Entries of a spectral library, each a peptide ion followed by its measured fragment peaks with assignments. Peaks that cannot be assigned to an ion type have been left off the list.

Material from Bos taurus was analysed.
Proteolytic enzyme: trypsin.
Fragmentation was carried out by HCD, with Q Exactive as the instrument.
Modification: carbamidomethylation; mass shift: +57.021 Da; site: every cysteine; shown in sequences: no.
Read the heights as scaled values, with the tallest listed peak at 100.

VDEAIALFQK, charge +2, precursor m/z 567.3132
147.113 71 y1
187.108 43 a2
215.103 81 b2
275.171 22 y2
344.146 33 b3
415.182 20 b4
422.240 43 y3
451.267 64 y8-H2O++
535.322 31 y4
606.359 100 y5
719.452 54 y6
790.477 44 y7
919.526 51 y8
1034.555 56 y9
Chance of being right: 0.99

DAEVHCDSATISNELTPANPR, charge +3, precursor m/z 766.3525
187.071 5 b2
187.145 5 int. TI-CO
202.083 8 int. SN
215.139 8 int. TI
216.098 7 int. NE-CO
244.094 9 int. NE
272.172 17 y2
277.656 14 y5++
331.125 11 int. SNE
444.211 5 int. ISNE
534.710 5 b10-H2O++
543.712 9 b10++
554.306 100 y5
591.249 6 b11-H2O++
655.353 64 y6
768.437 41 y7
872.384 4 b16++
914.333 5 b8
967.363 7 b9-H2O
985.368 13 b9
1068.405 29 b10-H2O
1080.545 5 y10-H2O
1081.528 5 y10-NH3
1086.421 18 b10
1098.553 14 y10
1181.490 15 b11-H2O
1199.505 7 b11
1268.518 5 b12-H2O
1286.529 5 b12
Chance of being right: 0.99